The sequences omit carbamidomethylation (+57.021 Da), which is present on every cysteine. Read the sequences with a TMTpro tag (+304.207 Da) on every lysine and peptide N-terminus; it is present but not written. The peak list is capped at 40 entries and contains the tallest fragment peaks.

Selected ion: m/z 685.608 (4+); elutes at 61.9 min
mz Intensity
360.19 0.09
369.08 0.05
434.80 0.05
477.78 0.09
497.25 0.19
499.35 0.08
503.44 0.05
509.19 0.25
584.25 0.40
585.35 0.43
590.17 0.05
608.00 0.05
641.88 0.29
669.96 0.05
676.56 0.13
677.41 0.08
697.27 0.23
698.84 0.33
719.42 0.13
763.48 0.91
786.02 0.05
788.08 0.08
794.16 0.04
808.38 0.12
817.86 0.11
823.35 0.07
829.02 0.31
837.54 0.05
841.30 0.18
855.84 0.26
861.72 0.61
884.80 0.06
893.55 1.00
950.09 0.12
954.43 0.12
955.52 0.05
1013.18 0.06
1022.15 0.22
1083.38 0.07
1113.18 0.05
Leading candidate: KMEGDLNEM(+15.99)EIQLSHANR (prob. 0.95)
Formula: C102[13C]14H193N29[15N]4O38S2; Calculated mass: 2738.3977 Da; Share of listed intensity explained: 52%; Bond coverage: 12 of 17; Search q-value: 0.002; Measured neutral mass: 2738.403 Da; Residues whose order the peaks leave open: K1-M2, G4-D5, M9-Q12
Fragment ions: [(360.19, "y_3"), (434.80, "b_2^2"), (497.25, "y_4"), (499.35, "b_3^2"), (584.25, "y_5"), (585.35, "b_5^2"), (608.00, "y_10^2"), (641.88, "b_6^2"), (697.27, "y_6"), (698.84, "b_7^2"), (763.48, "b_8^2"), (786.02, "y_13^2"), (808.38, "y_7-NH3"), (817.86, "b_16^3"), (855.84, "b_17^3"), (1013.18, "b_12-H2O^2"), (1022.15, "b_12^2"), (1113.18, "b_14-H2O^2")]

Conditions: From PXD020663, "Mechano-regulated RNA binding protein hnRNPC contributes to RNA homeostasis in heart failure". Origin (species): Homo sapiens. The study asks how extracellular matrix remodelling in heart failure changes the RNA-binding protein hnRNPC, its localisation to the sarcomeric Z-disk, and alternative splicing. The proteomics part uses hnRNPC immunoprecipitation and TMT-labelled quantitative proteomics. Proteins were subjected to digestion with trypsin. Instrument and fragmentation method: Orbitrap Fusion Lumos, CID. Fragment masses are of low resolution, good to about 0.5 m/z.